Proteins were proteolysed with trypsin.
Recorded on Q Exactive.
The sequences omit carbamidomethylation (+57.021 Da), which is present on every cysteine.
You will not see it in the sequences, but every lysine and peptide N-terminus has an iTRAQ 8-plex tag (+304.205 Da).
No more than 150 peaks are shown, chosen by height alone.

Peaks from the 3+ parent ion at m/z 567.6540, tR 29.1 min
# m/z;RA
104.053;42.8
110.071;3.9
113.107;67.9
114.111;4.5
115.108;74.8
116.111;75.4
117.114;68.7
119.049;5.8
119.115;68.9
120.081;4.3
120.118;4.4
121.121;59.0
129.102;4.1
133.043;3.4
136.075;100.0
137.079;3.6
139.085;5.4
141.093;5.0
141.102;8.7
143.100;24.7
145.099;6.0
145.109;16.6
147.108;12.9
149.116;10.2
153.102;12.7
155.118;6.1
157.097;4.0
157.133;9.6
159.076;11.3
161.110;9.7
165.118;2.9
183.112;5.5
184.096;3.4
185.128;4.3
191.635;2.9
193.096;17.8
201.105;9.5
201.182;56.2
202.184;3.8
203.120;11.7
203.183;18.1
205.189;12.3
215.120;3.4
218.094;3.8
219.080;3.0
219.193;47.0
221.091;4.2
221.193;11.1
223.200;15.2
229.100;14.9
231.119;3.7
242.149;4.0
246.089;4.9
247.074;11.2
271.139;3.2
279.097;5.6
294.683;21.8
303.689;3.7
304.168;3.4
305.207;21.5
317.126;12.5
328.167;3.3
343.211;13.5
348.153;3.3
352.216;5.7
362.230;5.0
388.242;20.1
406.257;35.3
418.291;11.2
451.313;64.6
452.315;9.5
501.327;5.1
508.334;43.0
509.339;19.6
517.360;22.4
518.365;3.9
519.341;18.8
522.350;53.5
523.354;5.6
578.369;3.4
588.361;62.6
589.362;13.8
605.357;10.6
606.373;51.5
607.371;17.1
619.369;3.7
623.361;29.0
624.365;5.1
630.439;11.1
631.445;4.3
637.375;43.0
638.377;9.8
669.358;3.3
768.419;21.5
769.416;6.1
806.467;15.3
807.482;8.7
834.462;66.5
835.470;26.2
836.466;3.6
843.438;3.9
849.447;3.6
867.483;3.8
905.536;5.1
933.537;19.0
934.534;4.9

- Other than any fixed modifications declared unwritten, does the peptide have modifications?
  Modifications to report: none.

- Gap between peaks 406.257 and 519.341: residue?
  The gap comes to 113.084. The residue that fits is leucine or isoleucine (L/I), residue mass 113.084.

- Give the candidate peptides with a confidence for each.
  TISPMVMDAK (99%)

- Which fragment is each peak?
  immonium M at 104.053, reporter ion at 113.107, reporter ion at 114.111, reporter ion at 115.108, reporter ion at 116.111, reporter ion at 117.114, reporter ion at 119.115, reporter ion at 120.118, reporter ion at 121.121, whole tag at 305.207, int(PMV) at 328.167, b1 at 406.257, y1 at 451.313, y1 isotope at 452.315, b2-H2O at 501.327, b2 at 519.341, y2 at 522.350, y2 isotope at 523.354, a3 at 578.369, b3-H2O at 588.361, b3-H2O isotope at 589.362, b3 at 606.373, b3 isotope at 607.371, y3-H2O at 619.369, y3 at 637.375, y3 isotope at 638.377, y4 at 768.419, y4 isotope at 769.416, a5 at 806.467, b5 at 834.462, b5 isotope at 835.470, b5 2nd isotope at 836.466, y5 at 867.483, a6 at 905.536, b6 at 933.537, b6 isotope at 934.534

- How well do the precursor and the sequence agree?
  Calc. m/z 567.6560, error -3.6 ppm.

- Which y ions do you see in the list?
  y1, y2, y3, y4 and y5.

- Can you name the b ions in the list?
  b1, b2, b3, b5 and b6.